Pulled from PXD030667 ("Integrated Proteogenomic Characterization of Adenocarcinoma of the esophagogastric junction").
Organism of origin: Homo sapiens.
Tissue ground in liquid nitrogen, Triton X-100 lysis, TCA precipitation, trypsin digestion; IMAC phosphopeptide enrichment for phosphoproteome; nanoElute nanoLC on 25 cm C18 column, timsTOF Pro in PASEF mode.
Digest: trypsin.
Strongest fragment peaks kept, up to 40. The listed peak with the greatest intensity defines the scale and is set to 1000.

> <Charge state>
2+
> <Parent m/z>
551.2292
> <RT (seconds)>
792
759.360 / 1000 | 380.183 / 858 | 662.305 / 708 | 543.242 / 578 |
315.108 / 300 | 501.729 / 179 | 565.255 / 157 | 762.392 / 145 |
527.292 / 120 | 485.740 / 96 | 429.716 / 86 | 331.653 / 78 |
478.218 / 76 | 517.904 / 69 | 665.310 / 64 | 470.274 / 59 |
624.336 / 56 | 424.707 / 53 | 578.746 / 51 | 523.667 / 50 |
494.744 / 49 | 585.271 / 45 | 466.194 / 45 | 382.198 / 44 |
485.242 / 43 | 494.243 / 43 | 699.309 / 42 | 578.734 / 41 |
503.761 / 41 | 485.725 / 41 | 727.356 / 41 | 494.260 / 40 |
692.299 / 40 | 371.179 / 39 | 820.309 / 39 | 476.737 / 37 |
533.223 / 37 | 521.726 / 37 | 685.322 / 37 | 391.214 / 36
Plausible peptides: {"Y[Phospho]VPPSSTDR": "99%"}
Calculated monoisotopic mass: 1100.4540 Da | Precursor mass error: -9.2 ppm | Explained intensity: 59% | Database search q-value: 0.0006 | From protein: Mucin-1 (MUC1, P15941) | Measured neutral mass: 1100.444 Da | Order not fixed by the main ion series: S6-R9
Marked peaks: 478.218 -> y4+; 565.255 -> y5+ +S; 662.305 -> y6+ +P; 331.653 -> y6++; 759.360 -> y7+ +P; 380.183 -> y7++; 429.716 -> y8++ +V; 371.179 -> y7-H2O++; 315.108 -> a2+